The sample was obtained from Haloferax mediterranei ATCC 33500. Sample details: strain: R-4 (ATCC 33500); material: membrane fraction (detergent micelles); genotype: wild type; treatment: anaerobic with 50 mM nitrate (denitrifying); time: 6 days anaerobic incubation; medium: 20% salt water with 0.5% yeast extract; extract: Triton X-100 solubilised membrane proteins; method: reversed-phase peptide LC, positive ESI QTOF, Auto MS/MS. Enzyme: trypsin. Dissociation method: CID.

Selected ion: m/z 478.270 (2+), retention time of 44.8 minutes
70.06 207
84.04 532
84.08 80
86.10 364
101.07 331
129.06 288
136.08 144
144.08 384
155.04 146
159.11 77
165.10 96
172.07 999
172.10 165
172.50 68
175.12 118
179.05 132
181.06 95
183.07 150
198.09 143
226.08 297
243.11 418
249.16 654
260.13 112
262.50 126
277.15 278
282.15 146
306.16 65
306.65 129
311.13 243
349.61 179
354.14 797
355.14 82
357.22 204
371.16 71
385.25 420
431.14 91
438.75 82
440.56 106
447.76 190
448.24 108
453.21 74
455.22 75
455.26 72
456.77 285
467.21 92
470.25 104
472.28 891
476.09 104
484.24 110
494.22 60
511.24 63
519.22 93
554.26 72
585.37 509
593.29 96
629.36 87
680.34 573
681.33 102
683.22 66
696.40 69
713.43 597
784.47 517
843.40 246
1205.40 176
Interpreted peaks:
y1 +R 175.12
y3 +PL 385.25
y4 +S 472.28
y5 +L 585.37
y6 +Q 713.43
y6 2+ 357.22
y7 +A 784.47
b1 +(+43.01)-Q 172.07
b2 +A 243.11
b4 +QL 484.24
y4-NH3 455.26
y6-NH3 696.40
b2-NH3 226.08
b3-NH3 354.14
b5-NH3 554.26
a1 144.08
Imm-P 70.06
Imm-Q-NH3 84.04
Imm-L/I 86.10
Imm-Q 101.07
Rank 1: (+43.01)-QAQLSPLR (0.80); another sequence or form (0.20)